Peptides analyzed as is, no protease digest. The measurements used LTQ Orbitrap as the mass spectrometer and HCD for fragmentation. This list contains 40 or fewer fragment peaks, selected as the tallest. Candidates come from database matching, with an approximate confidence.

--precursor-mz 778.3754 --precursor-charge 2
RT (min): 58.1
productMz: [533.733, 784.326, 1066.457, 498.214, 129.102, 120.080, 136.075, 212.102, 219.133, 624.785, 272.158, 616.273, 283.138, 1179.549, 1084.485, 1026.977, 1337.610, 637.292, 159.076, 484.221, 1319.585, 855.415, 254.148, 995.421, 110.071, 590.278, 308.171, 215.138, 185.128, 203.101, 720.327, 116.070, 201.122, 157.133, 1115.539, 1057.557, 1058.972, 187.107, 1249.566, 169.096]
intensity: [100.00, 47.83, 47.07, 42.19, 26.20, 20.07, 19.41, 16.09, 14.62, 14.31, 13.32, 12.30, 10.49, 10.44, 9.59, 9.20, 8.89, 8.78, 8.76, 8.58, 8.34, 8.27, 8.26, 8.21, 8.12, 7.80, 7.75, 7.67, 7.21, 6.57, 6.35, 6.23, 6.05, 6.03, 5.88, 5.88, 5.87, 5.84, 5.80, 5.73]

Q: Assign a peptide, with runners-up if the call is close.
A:
  VAHVDDM(ox)PNALSALS, 99%

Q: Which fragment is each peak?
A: immonium H at 110.071, internal AL-28 at 157.133, internal SA at 159.076, internal AL at 185.128, y2-18 at 201.122, internal PN at 212.102, y2 at 219.133, y3-18 at 272.158, internal PNA at 283.138, b3 at 308.171, b9^2 at 498.214, b10^2 at 533.733, b11^2 at 590.278, b12-18^2 at 624.785, b6 at 637.292, y14-17^2 at 720.327, b7 at 784.326, b9 at 995.421, b10 at 1066.457, b11-64 at 1115.539, b11 at 1179.549, b13 at 1337.610

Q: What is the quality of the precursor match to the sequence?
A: Computed m/z 778.3747, giving +0.9 ppm error.

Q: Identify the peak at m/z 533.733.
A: Ion b10^2 is the peak at m/z 533.733: the first 10 residues (VAHVDDMPNA), charge 2+.

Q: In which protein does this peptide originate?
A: Hemoglobin subunit alpha (HBA1, P69905), residues 71 to 85.